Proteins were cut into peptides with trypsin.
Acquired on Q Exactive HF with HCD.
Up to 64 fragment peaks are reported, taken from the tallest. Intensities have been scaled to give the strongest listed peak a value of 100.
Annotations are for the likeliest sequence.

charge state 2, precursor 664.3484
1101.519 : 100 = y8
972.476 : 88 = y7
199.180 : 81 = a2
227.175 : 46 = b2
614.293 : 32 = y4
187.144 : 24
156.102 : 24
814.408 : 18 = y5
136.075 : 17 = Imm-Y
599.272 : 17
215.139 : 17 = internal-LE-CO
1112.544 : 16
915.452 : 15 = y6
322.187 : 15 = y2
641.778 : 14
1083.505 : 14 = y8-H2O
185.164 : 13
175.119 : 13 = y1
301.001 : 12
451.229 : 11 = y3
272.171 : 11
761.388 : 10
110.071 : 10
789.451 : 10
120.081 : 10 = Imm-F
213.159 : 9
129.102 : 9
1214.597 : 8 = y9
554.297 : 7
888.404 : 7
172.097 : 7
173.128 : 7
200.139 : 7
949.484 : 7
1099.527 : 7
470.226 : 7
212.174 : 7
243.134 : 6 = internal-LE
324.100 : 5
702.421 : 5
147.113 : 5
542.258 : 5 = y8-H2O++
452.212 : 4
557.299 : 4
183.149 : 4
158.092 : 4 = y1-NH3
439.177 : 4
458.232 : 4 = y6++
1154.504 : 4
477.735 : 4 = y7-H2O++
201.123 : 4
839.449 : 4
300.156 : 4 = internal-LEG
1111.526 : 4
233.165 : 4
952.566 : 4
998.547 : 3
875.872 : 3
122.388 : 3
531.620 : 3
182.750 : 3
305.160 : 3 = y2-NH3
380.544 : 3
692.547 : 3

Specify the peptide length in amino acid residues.
Length: 10 residues.

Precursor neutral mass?
Result 1326.682 Da; calc: (m/z − 1.00728) × 2.

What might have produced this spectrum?
1) LLEGTK(+72.02)YEFR, high, 90%

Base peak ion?
The peak at m/z 1101.519 is y8: the last 8 residues (EGTKYEFR), charge 1+.

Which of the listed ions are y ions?
y1, y2, y3, y4, y5, y6, y7, y8 and y9.

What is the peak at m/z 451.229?
The ion y3 gives the peak at m/z 451.229; it corresponds to the last 3 residues (EFR), charge 1+.